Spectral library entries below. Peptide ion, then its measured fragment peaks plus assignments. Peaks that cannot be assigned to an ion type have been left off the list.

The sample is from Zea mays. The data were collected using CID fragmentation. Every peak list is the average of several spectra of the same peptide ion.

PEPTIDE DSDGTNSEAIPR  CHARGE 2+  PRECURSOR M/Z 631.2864
- <272.165, 66> <y2>
- <385.252, 19> <y3>
- <456.283, 28> <y4>
- <458.148, 11> <b5-H2O>
- <476.154, 8> <b5>
- <585.327, 27> <y5>
- <622.269, 10> <parent-H2O 2+>
- <622.769, 15> <parent-NH3 2+>
- <659.214, 6> <b7-H2O>
- <672.355, 80> <y6>
- <677.225, 13> <b7>
- <786.398, 100> <y7>
- <806.274, 10> <b8>
- <877.300, 24> <b9>
- <887.443, 31> <y8>
- <944.466, 44> <y9>
- <972.373, 10> <b10-H2O>
- <990.386, 11> <b10>
- <1059.488, 23> <y10>
Chance of being right: 99%

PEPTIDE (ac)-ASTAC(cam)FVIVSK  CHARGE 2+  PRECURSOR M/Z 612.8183
- <234.141, 18> <y2>
- <284.120, 24> <b3-H2O>
- <333.209, 24> <y3>
- <355.154, 21> <b4-H2O>
- <373.168, 13> <b4>
- <379.138, 6> <internal AC(cam)F>
- <407.170, 24> <internal C(cam)FV>
- <446.293, 29> <y4>
- <478.204, 9> <internal AC(cam)FV>
- <520.252, 17> <internal C(cam)FVI>
- <533.196, 14> <b5>
- <545.358, 26> <y5>
- <603.807, 10> <parent-H2O 2+>
- <680.258, 13> <b6>
- <692.426, 55> <y6>
- <779.331, 14> <b7>
- <852.454, 100> <y7>
- <923.490, 73> <y8>
- <1024.536, 14> <y9>
- <1111.571, 7> <y10>
Chance of being right: 99%

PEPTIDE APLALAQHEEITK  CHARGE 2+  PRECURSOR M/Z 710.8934
- <264.166, 17> <b3-H2O>
- <282.176, 45> <b3>
- <353.210, 46> <b4>
- <395.258, 17> <internal PLAL>
- <438.304, 17> <a5>
- <466.294, 38> <b5>
- <490.279, 13> <y4>
- <537.329, 23> <b6>
- <570.294, 26> <y10 2+>
- <619.324, 22> <y5>
- <626.838, 19> <y11 2+>
- <665.387, 18> <b7>
- <675.365, 83> <y12 2+>
- <701.880, 13> <parent-H2O 2+>
- <702.372, 26> <parent-NH3 2+>
- <756.379, 59> <y6>
- <867.409, 18> <y7-NH3>
- <884.438, 70> <y7>
- <931.487, 18> <b9>
- <955.474, 100> <y8>
- <1060.526, 30> <b10>
- <1068.557, 51> <y9>
- <1139.591, 45> <y10>
- <1173.606, 24> <b11>
- <1252.675, 25> <y11>
Chance of being right: 99%

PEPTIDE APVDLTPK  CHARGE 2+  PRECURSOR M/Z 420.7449
- <226.150, 5> <y2-H2O>
- <244.161, 31> <y2>
- <312.149, 22> <internal PVD>
- <328.181, 5> <y3-NH3>
- <330.159, 6> <internal DLT>
- <345.208, 12> <y3>
- <376.216, 4> <y7-H2O 2+>
- <383.185, 5> <b4>
- <385.219, 35> <y7 2+>
- <425.232, 13> <internal PVDL>
- <429.227, 7> <internal VDLT>
- <440.279, 7> <y4-H2O>
- <458.289, 12> <y4>
- <468.272, 3> <a5>
- <496.270, 4> <b5>
- <555.307, 9> <y5-H2O>
- <573.315, 71> <y5>
- <597.318, 3> <b6>
- <654.372, 11> <y6-H2O>
- <672.383, 100> <y6>
- <751.423, 4> <y7-H2O>
- <769.434, 29> <y7>
Chance of being right: 99%

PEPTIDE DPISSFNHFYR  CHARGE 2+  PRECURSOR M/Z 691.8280
- <213.083, 12> <b2>
- <326.166, 18> <b3>
- <338.177, 25> <y2>
- <413.197, 27> <b4>
- <482.220, 15> <b5-H2O>
- <485.241, 23> <y3>
- <585.779, 27> <y9 2+>
- <622.302, 34> <y4>
- <625.301, 9> <y10-H2O 2+>
- <634.305, 88> <y10 2+>
- <683.303, 32> <parent-NH3 2+>
- <736.342, 34> <y5>
- <883.407, 31> <y6>
- <970.441, 70> <y7>
- <1057.473, 100> <y8>
- <1170.547, 25> <y9>
Chance of being right: 99%